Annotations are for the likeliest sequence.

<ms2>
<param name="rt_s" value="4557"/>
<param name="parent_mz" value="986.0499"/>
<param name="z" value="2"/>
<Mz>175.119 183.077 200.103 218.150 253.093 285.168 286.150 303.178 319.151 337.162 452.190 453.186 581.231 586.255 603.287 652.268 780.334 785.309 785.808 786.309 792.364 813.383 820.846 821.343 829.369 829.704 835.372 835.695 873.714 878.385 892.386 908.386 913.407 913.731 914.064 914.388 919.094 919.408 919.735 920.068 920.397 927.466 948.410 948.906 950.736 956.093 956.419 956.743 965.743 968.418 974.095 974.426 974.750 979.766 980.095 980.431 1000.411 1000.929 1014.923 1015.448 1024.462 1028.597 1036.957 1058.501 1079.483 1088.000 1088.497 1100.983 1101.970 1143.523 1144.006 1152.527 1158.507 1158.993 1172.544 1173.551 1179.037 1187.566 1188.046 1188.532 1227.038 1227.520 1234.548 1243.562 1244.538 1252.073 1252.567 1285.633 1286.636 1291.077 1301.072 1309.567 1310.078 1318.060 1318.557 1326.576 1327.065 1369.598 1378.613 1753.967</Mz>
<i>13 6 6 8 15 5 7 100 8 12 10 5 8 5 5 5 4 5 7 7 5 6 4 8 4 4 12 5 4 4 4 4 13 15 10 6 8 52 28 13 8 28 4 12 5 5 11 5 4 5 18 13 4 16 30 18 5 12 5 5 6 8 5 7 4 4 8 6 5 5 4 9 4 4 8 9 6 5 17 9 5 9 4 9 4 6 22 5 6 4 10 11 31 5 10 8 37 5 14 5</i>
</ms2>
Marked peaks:
| m/z | ion |
|---|---|
| 218.150 | y2 |
| 1028.597 | b10 |
| 1753.967 | b17 |
Possible peptides:
#1 LSFSGLRAPVPASELLDAK 60%
#2 something else 40%

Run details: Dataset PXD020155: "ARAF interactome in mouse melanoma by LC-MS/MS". The sample was sourced from Mus musculus. NP40 lysis; anti-ARAF immunoprecipitation with protein-A magnetic beads; on-bead trypsin/LysC digestion; C18 StageTip desalting; nanoLC on a 50 cm C18 column; Q Exactive HF-X, data-dependent top-20 HCD, label-free. Sample details: strain: NRAS-mutated mouse melanoma cells; material: cultured melanoma cells; medium: HAM F-12 with 10% fetal bovine serum; extract: anti-ARAF immunoprecipitation, on-bead tryptic digest. Digestion: trypsin. The mass spectrometer used was Q Exactive HF-X, with HCD as the fragmentation method.